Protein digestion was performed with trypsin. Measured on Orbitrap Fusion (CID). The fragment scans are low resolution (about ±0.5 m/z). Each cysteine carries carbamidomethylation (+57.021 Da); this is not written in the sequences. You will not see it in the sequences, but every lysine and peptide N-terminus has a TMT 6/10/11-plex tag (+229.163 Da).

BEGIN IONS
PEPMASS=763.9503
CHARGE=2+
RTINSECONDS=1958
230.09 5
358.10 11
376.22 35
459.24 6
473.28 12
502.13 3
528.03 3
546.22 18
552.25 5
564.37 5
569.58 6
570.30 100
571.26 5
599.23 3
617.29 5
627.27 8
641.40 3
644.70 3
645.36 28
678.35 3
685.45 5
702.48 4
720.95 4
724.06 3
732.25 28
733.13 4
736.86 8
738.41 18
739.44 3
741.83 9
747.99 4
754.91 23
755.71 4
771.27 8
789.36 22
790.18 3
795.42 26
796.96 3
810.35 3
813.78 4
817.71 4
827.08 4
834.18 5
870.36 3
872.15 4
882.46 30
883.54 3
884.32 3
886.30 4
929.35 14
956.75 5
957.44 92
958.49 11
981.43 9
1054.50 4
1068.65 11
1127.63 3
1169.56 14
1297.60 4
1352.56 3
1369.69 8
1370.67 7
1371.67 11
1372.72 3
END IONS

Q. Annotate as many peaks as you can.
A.
376.22,y1 +K
473.28,y2 +P
570.30,y3 +P
641.40,y4 +A
738.41,y5 +P
795.42,y6 +G
882.46,y7 +S
981.43,y8 +V
1068.65,y9 +S
1169.56,y10 +T
358.10,b1 +Q
459.24,b2 +T
546.22,b3 +S
645.36,b4 +V
732.25,b5 +S
789.36,b6 +G
886.30,b7 +P
957.44,b8 +A
1054.50,b9 +P
552.25,y3-H2O
627.27,b4-H2O
771.27,b6-H2O
617.29,a4
754.91,prec-H2O²⁺
571.26,y3 iso1
733.13,b5 iso1
739.44,y5 iso1
790.18,b6 iso1
883.54,y7 iso1
958.49,b8 iso1

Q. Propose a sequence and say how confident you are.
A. QTSVSGPAPPK, probability 99%

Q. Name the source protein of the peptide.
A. Synapsin-1 (SYN1, P17600), residues 566 to 576.

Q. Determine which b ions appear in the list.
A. b1, b2, b3, b4, b5, b6, b7, b8 and b9.

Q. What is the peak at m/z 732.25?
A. At m/z 732.25: b5, corresponding to the first 5 residues (QTSVS), charge 1+.

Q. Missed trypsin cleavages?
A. None were missed.